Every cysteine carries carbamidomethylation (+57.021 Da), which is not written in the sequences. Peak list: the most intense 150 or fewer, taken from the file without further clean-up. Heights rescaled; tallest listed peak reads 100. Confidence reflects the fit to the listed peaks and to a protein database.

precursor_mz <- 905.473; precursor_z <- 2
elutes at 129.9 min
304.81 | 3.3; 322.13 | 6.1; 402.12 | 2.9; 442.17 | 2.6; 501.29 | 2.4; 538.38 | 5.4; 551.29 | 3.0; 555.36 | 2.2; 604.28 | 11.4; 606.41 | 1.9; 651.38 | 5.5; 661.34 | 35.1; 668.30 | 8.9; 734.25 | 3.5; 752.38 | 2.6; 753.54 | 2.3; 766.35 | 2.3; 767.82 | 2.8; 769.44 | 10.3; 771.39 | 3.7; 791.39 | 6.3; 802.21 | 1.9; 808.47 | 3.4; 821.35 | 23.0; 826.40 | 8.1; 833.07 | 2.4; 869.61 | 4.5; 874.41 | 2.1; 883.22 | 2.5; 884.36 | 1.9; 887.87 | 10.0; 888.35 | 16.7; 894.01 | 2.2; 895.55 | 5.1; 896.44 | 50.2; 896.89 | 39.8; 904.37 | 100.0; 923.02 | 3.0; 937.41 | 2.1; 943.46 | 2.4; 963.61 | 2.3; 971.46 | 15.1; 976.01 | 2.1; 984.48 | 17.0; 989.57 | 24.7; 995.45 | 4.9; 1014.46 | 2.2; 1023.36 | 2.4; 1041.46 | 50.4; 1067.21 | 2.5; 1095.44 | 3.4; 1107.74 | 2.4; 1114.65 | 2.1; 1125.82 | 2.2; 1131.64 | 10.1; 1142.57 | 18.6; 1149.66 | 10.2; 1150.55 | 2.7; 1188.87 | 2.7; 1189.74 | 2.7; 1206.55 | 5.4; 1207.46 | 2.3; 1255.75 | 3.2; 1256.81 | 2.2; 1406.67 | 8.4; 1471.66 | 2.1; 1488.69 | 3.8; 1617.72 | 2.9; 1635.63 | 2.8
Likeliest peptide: QVDVLLTGYCGPNAFR, high
Modifications: only the fixed ones; Chemical formula: C80H124N22O24S; Calculated mass: 1808.8880 Da; Source protein: Dinitrogenase iron-molybdenum cofactor biosynthesis protein (dsmv_1350, S7V9F9); Protein's organism: Desulfococcus multivorans; Observed mass: 1808.931 Da
Ion assignments:
  322.13 y2
  604.28 y5
  661.34 y6
  821.35 y7
  984.48 y8
  1041.46 y9
  1142.57 y10
  442.17 b4
  555.36 b5
  668.30 b6
  769.44 b7
  826.40 b8
  989.57 b9
  1149.66 b10
  1206.55 b11
  1488.69 b14
  1635.63 b15
  538.38 b5-NH3
  651.38 b6-NH3
  752.38 b7-NH3
  808.47 b8-H2O
  971.46 b9-H2O
  1131.64 b10-H2O
  1471.66 b14-NH3
  1617.72 b15-H2O
  896.44 precursor-H2O(2+)
  1150.55 b10+i
  1207.46 b11+i

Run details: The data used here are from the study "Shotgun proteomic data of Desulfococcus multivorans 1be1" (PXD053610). The sample comes from Desulfococcus multivorans DSM 2059. Sample conditions: strain: 1be1 (DSM 2059); material: cells; extract: whole-cell lysate, tryptic digest (soluble proteins, shotgun). The digesting enzyme was trypsin. Data were collected on Bruker Daltonics amaZon series. Low-resolution MS/MS; allow 0.5 m/z on fragment masses.